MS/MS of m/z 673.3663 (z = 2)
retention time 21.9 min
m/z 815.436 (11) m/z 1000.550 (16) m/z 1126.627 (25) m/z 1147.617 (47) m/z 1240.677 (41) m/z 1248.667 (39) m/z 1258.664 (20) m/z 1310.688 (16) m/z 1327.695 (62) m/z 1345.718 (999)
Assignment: PTFGKKKGPNANS
Est. probability: 90%
Molecular formula: C59H96N18O18; Theoretical neutral mass: 1344.7150 Da; Precursor error: +2.3 ppm; Bond coverage: 6 of 12; Measured neutral mass: 1344.718 Da; Order not fixed by the main ion series: G4-K5, K6-A11
Peak assignments: 815.44: y(8); 1000.55: y(10) +GK; 1147.62: y(11) +F; 1248.67: y(12) +T; 1126.63: b(11); 1240.68: b(12) +N; 1345.72: prec

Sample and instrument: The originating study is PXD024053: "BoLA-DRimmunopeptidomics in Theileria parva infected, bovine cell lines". Biological source: Bos taurus. Digestion: none; peptides measured without protease treatment.